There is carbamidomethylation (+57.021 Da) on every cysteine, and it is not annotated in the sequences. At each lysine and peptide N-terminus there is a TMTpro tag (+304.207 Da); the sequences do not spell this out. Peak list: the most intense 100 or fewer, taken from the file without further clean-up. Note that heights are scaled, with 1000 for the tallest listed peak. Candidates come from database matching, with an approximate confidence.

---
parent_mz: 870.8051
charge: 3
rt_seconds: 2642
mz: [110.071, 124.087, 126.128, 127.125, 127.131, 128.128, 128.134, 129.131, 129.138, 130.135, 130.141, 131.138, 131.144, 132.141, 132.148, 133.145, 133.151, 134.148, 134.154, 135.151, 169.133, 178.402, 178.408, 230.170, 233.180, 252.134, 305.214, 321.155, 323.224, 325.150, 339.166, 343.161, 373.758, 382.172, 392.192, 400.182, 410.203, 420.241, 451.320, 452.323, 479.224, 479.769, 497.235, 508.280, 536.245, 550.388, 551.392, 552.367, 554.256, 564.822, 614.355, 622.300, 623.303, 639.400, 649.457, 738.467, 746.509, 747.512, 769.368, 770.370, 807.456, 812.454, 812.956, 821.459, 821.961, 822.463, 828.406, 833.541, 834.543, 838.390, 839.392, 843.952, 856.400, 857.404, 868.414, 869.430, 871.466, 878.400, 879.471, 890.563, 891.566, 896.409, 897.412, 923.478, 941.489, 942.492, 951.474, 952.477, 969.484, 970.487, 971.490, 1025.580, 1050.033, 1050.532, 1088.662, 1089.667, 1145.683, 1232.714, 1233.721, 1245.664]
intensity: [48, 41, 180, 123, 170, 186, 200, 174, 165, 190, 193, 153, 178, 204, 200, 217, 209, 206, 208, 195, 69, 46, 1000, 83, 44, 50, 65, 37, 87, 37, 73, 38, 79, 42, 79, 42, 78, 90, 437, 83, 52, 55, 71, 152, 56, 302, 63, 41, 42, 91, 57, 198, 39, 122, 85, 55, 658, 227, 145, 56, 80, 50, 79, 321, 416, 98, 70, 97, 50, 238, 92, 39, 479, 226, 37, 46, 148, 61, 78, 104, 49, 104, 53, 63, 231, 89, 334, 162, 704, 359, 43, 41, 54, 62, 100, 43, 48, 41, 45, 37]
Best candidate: DSDFSLPPGSASGPTGSPVVK
How sure: confident, 99%
PTMs: only the fixed ones
Elemental formula: C103[13C]14H186N24[15N]4O38
Mass error: +3.9 ppm
Intensity explained: 77%
Cleavages seen: 14 of 20
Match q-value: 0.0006
Precursor neutral mass: 2609.393 Da
Residues whose order the peaks leave open: S2-D3, P7-A11, P14-T15
Ions assigned: 126.128 -> reporter ion | 127.125 -> reporter ion | 127.131 -> reporter ion | 128.128 -> reporter ion | 128.134 -> reporter ion | 129.131 -> reporter ion | 129.138 -> reporter ion | 130.135 -> reporter ion | 130.141 -> reporter ion | 131.138 -> reporter ion | 131.144 -> reporter ion | 132.141 -> reporter ion | 132.148 -> reporter ion | 133.145 -> reporter ion | 133.151 -> reporter ion | 134.148 -> reporter ion | 134.154 -> reporter ion | 135.151 -> reporter ion | 252.134 -> int. PPG | 305.214 -> intact tag | 339.166 -> int. PPGS | 343.161 -> int. SGPT | 373.758 -> y4++ | 400.182 -> int. PGSAS | 410.203 -> int. PPGSA | 420.241 -> b1 | 451.320 -> y1 | 452.323 -> y1 13C | 497.235 -> int. PPGSAS | 550.388 -> y2 | 551.392 -> y2 13C | 622.300 -> b3 | 623.303 -> b3 13C | 649.457 -> y3 | 746.509 -> y4 | 747.512 -> y4 13C | 769.368 -> b4 | 770.370 -> b4 13C | 812.454 -> y15-H2O++ | 812.956 -> y15-H2O++ 13C | 821.459 -> y15++ | 821.961 -> y15++ 13C | 822.463 -> y15++ 13C2 | 828.406 -> a5 | 833.541 -> y5 | 834.543 -> y5 13C | 838.390 -> b5-H2O | 839.392 -> b5-H2O 13C | 856.400 -> b5 | 857.404 -> b5 13C | 890.563 -> y6 | 891.566 -> y6 13C | 941.489 -> a6 | 942.492 -> a6 13C | 951.474 -> b6-H2O | 952.477 -> b6-H2O 13C | 969.484 -> b6 | 970.487 -> b6 13C | 971.490 -> b6 13C2 | 1088.662 -> y8 | 1089.667 -> y8 13C | 1145.683 -> y9 | 1232.714 -> y10 | 1233.721 -> y10 13C

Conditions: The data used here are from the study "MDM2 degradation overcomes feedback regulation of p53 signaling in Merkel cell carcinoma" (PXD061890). Derived from Homo sapiens. The study tests whether degrading MDM2 (KTX-049, KT-253) activates p53 more potently than inhibiting it (DS-3032) in Merkel cell carcinoma. In this dataset, virus-positive MCC cell lines MKL-1 and WaGa were treated in triplicate with DMSO, KTX-049 or DS-3032 for 1 or 24 h. Their proteomes were profiled by TMT multiplexing, with each run being one fraction of a cell-line plex. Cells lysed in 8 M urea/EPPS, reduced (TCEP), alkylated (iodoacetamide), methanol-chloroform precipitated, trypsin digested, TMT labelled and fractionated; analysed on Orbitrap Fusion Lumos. Enzyme: trypsin. The spectra come from Orbitrap Fusion Lumos, and fragmentation was by HCD.